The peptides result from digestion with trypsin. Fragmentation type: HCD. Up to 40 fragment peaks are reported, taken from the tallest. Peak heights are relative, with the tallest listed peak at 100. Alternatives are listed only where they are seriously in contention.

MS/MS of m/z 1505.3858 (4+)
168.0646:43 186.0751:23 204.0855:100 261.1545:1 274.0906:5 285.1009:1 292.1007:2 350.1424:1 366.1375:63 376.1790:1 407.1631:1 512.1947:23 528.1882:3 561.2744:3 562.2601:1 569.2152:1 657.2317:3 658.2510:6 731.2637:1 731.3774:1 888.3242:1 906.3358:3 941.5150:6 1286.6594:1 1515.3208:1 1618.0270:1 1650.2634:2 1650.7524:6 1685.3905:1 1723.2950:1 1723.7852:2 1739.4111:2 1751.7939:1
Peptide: M(ox)HYDQSQPPYYNVTAMNVPIAVWNGGK plus an N-glycan near 2920 Da; its composition is open, taking the precursor as the M+2 isotope peak, 0.90
Peak assignments: 168.0646: oxonium HexNAc-2H2O | 186.0751: oxonium HexNAc-H2O | 204.0855: oxonium HexNAc | 261.1545: y3 | 274.0906: oxonium NeuAc-H2O | 285.1009: b2 | 292.1007: oxonium NeuAc | 366.1375: oxonium HexHexNAc | 512.1947: oxonium HexHexNAcFuc | 528.1882: oxonium Hex2HexNAc | 561.2744: y5 | 657.2317: oxonium HexHexNAcNeuAc | 731.3774: y7 | 888.3242: b7-H2O | 906.3358: b7 | 941.5150: y9 | 1650.2634: Y1^2 | 1650.7524: Y1^2 iso1 | 1751.7939: Y2^2